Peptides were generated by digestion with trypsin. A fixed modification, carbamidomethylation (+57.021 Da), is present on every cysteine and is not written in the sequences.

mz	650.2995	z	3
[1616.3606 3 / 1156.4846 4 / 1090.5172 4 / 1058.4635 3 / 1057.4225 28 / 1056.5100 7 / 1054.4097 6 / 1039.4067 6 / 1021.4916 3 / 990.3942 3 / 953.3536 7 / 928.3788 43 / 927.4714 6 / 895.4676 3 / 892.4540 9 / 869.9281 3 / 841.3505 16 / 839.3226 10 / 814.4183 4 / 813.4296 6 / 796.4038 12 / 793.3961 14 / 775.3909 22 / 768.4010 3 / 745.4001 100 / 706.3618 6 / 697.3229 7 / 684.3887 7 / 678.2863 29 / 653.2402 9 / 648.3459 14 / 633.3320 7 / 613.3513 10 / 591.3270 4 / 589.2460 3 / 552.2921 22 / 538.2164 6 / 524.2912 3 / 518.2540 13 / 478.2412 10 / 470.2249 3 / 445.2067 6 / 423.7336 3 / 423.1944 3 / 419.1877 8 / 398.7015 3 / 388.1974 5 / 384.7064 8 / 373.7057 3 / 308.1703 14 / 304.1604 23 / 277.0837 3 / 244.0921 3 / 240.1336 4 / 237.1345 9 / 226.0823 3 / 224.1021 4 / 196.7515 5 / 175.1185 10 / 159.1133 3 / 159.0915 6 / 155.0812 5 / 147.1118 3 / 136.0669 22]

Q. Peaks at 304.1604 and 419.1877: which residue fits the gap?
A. Here the gap is 115.0273, a match for aspartate (D) with its residue mass of 115.0269.

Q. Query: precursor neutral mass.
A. The calculation (m/z − 1.00728) × 3 returns 1947.877 Da.

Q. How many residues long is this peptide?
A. 17 residues long.

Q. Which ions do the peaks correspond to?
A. 155.08 PG internal, 175.12 y1, 237.13 b2, 304.16 y2, 308.17 b3, 388.20 b8-18(2+), 419.19 y3, 470.22 PGSVE internal, 518.25 y4, 552.29 b5, 678.29 y5, 706.36 b7, 775.39 b8-18, 793.40 b8, 841.35 y6, 892.45 b9, 928.38 y7, 1039.41 y8-18, 1057.42 y8, 1090.52 b11-18, 1156.48 y9

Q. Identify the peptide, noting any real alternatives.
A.
#1 VHAPFPGSVESYCVDER: 99%
Apparently also in the isolation window: YPIEHGVVTNWDDM(ox)EK (3+, m/z 650.30): 147.11 y1, 538.22 y4, 653.24 y5, 697.32 b6, 839.32 y6, 895.47 b8, 1054.41 y8